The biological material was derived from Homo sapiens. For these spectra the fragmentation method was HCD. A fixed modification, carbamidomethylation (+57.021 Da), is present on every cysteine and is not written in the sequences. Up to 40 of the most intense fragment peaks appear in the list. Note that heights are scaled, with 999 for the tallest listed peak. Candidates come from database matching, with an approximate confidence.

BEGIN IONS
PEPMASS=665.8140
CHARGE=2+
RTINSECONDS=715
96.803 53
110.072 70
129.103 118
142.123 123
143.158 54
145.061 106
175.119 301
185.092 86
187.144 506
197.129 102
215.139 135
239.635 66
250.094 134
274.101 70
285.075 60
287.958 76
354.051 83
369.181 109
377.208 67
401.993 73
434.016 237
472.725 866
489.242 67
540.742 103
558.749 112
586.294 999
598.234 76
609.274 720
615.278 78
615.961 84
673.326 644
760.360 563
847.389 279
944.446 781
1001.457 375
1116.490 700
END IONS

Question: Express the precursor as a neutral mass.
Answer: First m/z − 1.00728, then × 2: 1329.613 Da.

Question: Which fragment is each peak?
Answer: y1 at 175.119; y4 at 489.242; y5 at 586.294; y6 at 673.326; y7 at 760.360; y8 at 847.389; y9 at 944.446; y9++ at 472.725; y10 at 1001.457; y11 at 1116.490; y11++ at 558.749; y12++ at 609.274; b2 at 215.139; b2-H2O at 197.129; b4-H2O at 369.181; a2 at 187.144; internal-PS at 185.092; internal-TN[Deamidated]G at 274.101

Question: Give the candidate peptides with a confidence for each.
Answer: LTN[Deamidated]GPSSSPGQER
Confidence in the match: 0.99

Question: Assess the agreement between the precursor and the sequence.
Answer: -2.0 ppm, based on a calculated m/z of 665.8153.